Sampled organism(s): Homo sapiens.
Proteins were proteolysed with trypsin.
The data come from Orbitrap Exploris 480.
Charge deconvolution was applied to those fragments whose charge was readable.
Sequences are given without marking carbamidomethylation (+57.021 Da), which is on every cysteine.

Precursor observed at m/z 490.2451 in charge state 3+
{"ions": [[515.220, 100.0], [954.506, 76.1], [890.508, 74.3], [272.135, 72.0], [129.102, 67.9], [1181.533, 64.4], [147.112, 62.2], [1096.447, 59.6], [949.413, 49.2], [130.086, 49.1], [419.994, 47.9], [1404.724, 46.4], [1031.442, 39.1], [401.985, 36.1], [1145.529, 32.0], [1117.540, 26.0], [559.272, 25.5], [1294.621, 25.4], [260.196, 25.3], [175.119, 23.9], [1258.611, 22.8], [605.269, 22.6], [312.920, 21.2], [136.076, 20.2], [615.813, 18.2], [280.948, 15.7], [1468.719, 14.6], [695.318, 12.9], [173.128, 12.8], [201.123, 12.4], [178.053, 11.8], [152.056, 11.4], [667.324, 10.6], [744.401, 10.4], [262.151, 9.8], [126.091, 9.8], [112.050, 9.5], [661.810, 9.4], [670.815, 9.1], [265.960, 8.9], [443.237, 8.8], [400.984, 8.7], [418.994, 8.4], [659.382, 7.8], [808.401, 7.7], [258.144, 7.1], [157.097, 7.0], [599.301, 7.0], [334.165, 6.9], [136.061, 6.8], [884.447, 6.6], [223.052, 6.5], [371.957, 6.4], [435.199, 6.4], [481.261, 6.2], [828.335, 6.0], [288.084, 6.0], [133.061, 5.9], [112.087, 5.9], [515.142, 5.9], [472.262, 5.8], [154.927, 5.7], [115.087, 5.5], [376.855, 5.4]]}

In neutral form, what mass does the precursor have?
Take the m/z, subtract 1.00728, multiply what remains by 3, and you get 1467.713 Da.

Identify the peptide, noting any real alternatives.
RN[Deamidated]GADYRDM[Oxidation]ILK
Match probability: 99%

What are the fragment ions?
ion	m/z
y1	147.112
y2	260.196
y7	954.506
y10 2+	599.301
b2	272.135
b5	515.220
b8	949.413
b9	1096.447
b10 2+	605.269
b11 2+	661.810
y1-H2O	129.102
y1-NH3	130.086
y7-CH4SO	890.508
b10-CH4SO	1145.529
b11-CH4SO	1258.611
precursor	1468.719
internal-DYR	435.199
immonium R-NH3	112.087
immonium Y	136.076

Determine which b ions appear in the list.
b2, b5, b8, b9, b10 and b11.

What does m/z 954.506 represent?
Ion: y7. m/z: 954.506. Corresponds to the last 7 residues (YRDMILK), charge 1+.

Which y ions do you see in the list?
y1, y2, y7 and y10.